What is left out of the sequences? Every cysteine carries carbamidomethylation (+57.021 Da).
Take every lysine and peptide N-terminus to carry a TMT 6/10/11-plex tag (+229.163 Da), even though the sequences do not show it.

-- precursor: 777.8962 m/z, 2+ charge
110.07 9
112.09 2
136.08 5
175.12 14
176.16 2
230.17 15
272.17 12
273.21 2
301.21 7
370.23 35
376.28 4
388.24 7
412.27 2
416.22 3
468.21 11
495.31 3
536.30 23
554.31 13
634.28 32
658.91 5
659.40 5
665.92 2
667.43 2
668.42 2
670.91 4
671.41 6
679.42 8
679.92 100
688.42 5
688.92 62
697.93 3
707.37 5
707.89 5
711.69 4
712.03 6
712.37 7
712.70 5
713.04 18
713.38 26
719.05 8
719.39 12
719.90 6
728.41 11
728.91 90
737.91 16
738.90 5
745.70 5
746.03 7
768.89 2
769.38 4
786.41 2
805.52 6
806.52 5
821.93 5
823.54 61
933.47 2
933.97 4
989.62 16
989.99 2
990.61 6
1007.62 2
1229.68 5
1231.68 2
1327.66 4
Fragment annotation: y1 = 175.12, y5 = 823.54, y5 2+ = 412.27, b1 = 301.21, b2 = 468.21, y5-NH3 = 806.52, y7-H3PO4 = 989.62, y7-H3PO4 2+ = 495.31, b2-H3PO4 = 370.23, b4-H3PO4 = 634.28, a1 = 273.21, precursor-H3PO4 2+ = 728.91, precursor-H2O 2+ = 768.89, precursor-NH3 2+ = 769.38, imm(R-NH3) = 112.09, cleaved tag = 230.17
Candidate: AS[Phospho]PS[Phospho]PPPKR
Estimated probability: 98%
Also possible: none
Mods: phosphorylation on S2 and phosphorylation on S4 | Monoisotopic mass: 1553.7774 Da | Precursor mass error: +0.3 ppm | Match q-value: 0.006 | Taxon: Mus musculus | Precursor neutral mass: 1553.778 Da | Order not shown by the fragments: P3-S4, P5-K8

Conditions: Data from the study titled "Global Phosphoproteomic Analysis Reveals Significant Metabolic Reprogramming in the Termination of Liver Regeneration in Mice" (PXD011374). Sample species: Mus musculus. The peptides result from digestion with trypsin. The instrument was Q Exactive Plus, and the fragmentation method was HCD.